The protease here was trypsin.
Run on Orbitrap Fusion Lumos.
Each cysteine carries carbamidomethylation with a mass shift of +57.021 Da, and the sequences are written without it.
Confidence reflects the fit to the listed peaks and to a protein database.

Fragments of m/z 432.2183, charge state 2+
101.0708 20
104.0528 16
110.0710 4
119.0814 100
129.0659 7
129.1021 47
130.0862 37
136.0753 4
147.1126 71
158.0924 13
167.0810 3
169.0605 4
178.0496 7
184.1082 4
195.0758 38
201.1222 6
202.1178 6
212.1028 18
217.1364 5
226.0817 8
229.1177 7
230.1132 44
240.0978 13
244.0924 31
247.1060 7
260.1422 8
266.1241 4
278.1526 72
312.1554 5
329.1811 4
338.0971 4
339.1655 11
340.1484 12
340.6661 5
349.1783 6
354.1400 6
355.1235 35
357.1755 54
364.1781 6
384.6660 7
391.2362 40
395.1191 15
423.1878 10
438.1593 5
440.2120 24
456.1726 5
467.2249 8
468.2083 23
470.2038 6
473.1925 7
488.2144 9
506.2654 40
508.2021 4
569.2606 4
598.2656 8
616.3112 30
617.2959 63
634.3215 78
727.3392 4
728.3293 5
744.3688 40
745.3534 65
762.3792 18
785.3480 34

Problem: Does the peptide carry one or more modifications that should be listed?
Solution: No, none.

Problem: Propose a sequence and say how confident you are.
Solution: {"TQQDLMK": 0.99}

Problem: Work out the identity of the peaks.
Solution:
mz,ion
634.3215,y5
278.1526,y2
147.1126,y1
745.3534,y6-NH3
617.2959,y5-NH3
357.1755,int. QDL
129.1021,y1-H2O
230.1132,b2
506.2654,y4
391.2362,y3
744.3688,y6-H2O
130.0862,y1-NH3
244.0924,int. QD
616.3112,y5-H2O
101.0708,imm Q
212.1028,b2-H2O
762.3792,y6
104.0528,imm M
488.2144,int. QDLM
260.1422,y2-H2O
229.1177,int. DL
201.1222,int. DL-CO
202.1178,a2
456.1726,b4-NH3
569.2606,b5-NH3

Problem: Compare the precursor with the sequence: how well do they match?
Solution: That is an error of +0.2 ppm, since the calculated m/z is 432.2182.

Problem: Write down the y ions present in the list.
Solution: y1, y2, y3, y4, y5 and y6.